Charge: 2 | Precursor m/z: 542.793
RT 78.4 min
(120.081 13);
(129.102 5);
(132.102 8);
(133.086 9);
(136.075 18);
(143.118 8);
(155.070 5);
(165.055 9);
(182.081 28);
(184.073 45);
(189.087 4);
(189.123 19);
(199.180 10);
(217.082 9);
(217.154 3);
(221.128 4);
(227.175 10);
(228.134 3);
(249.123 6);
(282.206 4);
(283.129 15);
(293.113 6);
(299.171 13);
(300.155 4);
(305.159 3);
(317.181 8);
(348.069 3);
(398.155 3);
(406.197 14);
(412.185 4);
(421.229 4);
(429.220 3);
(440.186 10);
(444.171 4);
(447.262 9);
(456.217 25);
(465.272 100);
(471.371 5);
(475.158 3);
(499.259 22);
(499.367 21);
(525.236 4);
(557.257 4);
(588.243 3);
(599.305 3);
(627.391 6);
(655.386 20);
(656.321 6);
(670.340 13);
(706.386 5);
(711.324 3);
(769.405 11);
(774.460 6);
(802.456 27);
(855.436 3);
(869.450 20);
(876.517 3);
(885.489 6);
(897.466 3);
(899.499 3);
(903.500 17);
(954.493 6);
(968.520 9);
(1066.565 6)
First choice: GQSRLIFTY (99%)
Intensity explained: 24%; Backbone bonds with an ion: 5 of 8; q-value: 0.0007; Protein match: Kinesin-like protein KIF20B (KIF20B, Q96Q89); Protein positions: 143-151; Species: Homo sapiens; Observed mass: 1083.571 Da
Peak annotations: 182.08 -> y1 +Y, 283.13 -> y2 +T, 899.50 -> y7, 429.22 -> b4, 655.39 -> b6 +LI, 802.46 -> b7 +F, 903.50 -> b8 +T, 412.19 -> y3-H2O, 885.49 -> b8-H2O, 627.39 -> a6, 774.46 -> a7, 120.08 -> immonium F, 136.08 -> immonium Y
Apparently also in the isolation window: ILDEQAVQGL (2+, m/z 543.30): 132.10 -> y1, 189.12 -> y2, 227.18 -> b2, 317.18 -> y3, 599.31 -> b5, 670.34 -> b6, 769.41 -> b7, 897.47 -> b8, 954.49 -> b9

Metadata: Sample source (organism): Homo sapiens. Recorded for this sample: strain: CAMA-1; material: cell line; health: breast adenocarcinoma (HR+); treatment: abemaciclib. The samples were not digested with a protease. The measurements were made on LTQ FT.